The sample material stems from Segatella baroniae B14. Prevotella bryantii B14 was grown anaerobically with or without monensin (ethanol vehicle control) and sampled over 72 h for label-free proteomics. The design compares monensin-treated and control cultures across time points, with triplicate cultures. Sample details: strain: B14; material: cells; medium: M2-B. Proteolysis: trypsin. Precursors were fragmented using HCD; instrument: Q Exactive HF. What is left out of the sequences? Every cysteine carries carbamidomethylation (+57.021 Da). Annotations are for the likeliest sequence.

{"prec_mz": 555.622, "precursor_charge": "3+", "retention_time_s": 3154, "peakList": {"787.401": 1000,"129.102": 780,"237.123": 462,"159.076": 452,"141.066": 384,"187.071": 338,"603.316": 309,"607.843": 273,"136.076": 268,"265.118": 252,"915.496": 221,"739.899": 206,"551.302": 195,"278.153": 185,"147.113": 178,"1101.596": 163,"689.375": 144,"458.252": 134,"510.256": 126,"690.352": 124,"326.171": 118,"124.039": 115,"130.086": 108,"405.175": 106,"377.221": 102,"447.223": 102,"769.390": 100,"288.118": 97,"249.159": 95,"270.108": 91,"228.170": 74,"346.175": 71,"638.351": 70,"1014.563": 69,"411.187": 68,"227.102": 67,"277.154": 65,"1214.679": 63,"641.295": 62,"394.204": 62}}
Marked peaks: {"147.113": "y1 +K", "278.153": "y2 +M", "377.221": "y3 +V", "603.316": "y5 +PE", "690.352": "y6 +S", "787.401": "y7 +P", "394.204": "y7++", "915.496": "y8 +K", "458.252": "y8++", "1014.563": "y9 +V", "1101.596": "y10 +S", "551.302": "y10++", "1214.679": "y11 +L", "607.843": "y11++", "689.375": "y12++ +Y", "739.899": "y13++ +T", "187.071": "b2 +GE", "288.118": "b3 +T", "129.102": "y1-H2O", "130.086": "y1-NH3", "769.390": "y7-H2O", "270.108": "b3-H2O", "159.076": "a2", "227.102": "internal PE", "228.170": "internal VK", "237.123": "internal TY-CO", "249.159": "internal YL-CO", "265.118": "internal TY", "277.154": "internal YL", "326.171": "internal PEV", "411.187": "internal PSPE", "510.256": "internal PSPEV", "641.295": "internal PSPEVM", "136.076": "immonium Y"}
Potential peptides: {"GETYLSVKPSPEVMK": "99%"}
Elemental formula: C74H121N17O24S
Monoisotopic mass: 1663.8491 Da
Explained intensity: 89%
Backbone bonds with an ion: 12 of 14
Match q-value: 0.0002
Taxon: Segatella baroniae
Measured neutral mass: 1663.844 Da